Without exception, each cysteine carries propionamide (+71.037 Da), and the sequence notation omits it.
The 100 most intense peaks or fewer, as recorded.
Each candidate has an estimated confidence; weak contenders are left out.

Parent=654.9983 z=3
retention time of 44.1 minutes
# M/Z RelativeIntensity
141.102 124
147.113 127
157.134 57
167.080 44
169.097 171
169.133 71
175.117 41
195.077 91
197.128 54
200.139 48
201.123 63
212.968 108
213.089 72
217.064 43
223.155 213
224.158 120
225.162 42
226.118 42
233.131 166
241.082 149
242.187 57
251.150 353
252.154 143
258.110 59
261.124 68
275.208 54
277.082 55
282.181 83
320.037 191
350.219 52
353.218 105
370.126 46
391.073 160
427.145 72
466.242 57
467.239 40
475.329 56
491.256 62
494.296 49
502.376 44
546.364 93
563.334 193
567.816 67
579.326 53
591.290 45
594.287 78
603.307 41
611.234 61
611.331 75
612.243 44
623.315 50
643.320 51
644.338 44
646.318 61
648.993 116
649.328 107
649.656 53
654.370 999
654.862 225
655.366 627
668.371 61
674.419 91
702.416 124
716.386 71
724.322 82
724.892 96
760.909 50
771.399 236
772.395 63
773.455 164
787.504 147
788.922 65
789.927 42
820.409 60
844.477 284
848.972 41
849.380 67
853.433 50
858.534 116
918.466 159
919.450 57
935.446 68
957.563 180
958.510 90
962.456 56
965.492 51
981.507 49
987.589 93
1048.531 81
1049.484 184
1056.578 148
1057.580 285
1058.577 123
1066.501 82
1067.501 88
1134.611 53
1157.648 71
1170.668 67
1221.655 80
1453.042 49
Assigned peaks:
147.11,y1
275.21,y2
475.33,y4
546.36,y5
674.42,y6
787.50,y7
858.53,y8
987.59,y9
494.30,y9++
1134.61,y10
567.82,y10++
1221.66,y11
611.33,y11++
724.89,y13++
788.92,y15++
853.43,y16++
258.11,b2
1157.65,y11-CH4SO
579.33,y11-CH4SO++
716.39,y13-NH3++
241.08,b2-NH3
370.13,b3-NH3
427.15,b4-NH3
611.23,b6-H2O
724.32,b7-H2O
648.99,precursor-H2O+++
649.33,precursor-H2O+++ iso1
649.66,precursor-H2O+++ iso2
Sequence: QEEGANLSM(+15.99)EALQASLKK, secure, 99%
PTMs: oxidation on M9
Elemental formula: C81H139N23O31S
Precursor mass error: +0.1 ppm
Intensity explained: 21%
Protein match: Solute carrier family 22 member 6 (SLC22A6, Q864Z3)
Protein positions: 298-315

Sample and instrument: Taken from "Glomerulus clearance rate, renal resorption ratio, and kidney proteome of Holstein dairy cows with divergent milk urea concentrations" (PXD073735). The sample is from Bos taurus. Recorded for this sample: strain: German Holstein; material: kidney cortex and medulla; medium: total mixed ration, 15% crude protein. The sample was digested using trypsin. Source instrument: Q Exactive HF.